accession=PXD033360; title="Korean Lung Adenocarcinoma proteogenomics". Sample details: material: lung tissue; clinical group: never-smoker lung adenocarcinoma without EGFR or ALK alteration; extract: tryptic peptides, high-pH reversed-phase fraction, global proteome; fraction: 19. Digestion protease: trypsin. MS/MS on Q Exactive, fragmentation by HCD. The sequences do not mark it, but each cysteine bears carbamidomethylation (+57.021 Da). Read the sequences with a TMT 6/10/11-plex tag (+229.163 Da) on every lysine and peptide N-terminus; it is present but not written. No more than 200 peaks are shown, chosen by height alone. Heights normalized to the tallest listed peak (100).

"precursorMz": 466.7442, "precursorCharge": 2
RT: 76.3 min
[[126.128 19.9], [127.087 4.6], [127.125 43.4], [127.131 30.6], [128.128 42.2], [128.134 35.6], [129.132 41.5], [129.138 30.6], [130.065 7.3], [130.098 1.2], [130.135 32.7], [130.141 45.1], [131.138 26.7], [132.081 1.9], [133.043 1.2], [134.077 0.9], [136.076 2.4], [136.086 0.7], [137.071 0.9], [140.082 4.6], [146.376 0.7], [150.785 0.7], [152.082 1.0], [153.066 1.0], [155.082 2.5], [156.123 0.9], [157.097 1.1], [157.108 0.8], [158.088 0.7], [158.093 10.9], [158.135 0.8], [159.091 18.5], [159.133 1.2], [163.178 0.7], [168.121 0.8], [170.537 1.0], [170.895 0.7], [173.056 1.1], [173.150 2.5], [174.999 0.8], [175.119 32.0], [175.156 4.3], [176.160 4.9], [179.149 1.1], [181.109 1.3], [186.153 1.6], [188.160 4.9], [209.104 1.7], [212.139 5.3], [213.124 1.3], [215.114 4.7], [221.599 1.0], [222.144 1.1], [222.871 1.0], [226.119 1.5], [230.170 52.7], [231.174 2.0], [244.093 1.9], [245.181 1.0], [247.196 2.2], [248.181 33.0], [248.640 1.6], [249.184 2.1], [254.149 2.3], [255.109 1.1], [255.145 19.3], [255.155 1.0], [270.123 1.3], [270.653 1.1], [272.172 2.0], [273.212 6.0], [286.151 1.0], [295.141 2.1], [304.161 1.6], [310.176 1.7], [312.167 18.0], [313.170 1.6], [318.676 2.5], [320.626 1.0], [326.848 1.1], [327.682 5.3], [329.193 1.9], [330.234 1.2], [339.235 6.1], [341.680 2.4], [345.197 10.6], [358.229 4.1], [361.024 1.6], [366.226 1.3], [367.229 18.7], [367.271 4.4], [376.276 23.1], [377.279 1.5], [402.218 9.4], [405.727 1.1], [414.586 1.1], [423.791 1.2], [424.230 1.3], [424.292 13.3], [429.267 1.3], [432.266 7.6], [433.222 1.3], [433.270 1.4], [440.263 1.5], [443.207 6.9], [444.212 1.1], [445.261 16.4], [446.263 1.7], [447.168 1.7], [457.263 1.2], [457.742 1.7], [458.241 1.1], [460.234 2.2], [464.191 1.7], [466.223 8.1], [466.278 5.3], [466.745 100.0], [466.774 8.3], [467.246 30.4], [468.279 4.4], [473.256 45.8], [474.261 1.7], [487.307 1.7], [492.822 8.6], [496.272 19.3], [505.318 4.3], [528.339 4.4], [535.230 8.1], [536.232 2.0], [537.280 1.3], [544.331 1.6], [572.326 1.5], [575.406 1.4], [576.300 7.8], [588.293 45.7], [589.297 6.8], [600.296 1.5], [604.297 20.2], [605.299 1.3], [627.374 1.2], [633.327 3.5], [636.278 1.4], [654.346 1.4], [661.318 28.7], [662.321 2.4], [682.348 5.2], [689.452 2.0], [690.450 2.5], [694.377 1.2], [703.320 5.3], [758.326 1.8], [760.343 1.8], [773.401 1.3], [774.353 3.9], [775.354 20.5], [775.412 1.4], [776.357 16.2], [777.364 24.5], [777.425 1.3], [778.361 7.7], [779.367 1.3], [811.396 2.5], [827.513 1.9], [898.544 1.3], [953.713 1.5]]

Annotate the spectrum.
- y1 +R, 175.119
- y2 +P, 272.172
- y3 +G, 329.193
- y4 +M, 460.234
- y6 +GA, 588.293
- b1 +D, 345.197
- b2 +G, 402.218
- b3 +A, 473.256
- b4 +M, 604.297
- b5 +G, 661.318
- y1-H2O, 157.108
- y1-NH3, 158.093
- y2-NH3, 255.145
- y3-NH3, 312.167
- y4-NH3, 443.207
- a3, 445.261
- a4, 576.300
- a5, 633.327
- prec-H2O++, 457.742
- prec++, 466.745
- tag ion, 230.170
- tag reporter, 126.128
- tag reporter, 127.125
- tag reporter, 127.131
- tag reporter, 128.128
- tag reporter, 128.134
- tag reporter, 129.132
- tag reporter, 129.138
- tag reporter, 130.135
- tag reporter, 130.141
- tag reporter, 131.138
- tag ion M+1, 231.174
- y3-NH3 M+1, 313.170
- y4-NH3 M+1, 444.212
- a3 M+1, 446.263
- prec-H2O++ M+1, 458.241
- prec++ M+1, 467.246
- b3 M+1, 474.261
- y6 M+1, 589.297
- b4 M+1, 605.299
- b5 M+1, 662.321

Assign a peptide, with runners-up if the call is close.
1. DGAMGPR (prob. 99%)

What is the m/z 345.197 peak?
m/z 345.197: b1, the first residue (D), charge 1+.

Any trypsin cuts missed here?
No site was missed.

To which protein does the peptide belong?
Collagen alpha-1(XII) chain (COL12A1, Q99715), residues 2847 to 2853 (not unique: other genes encoding it, 1).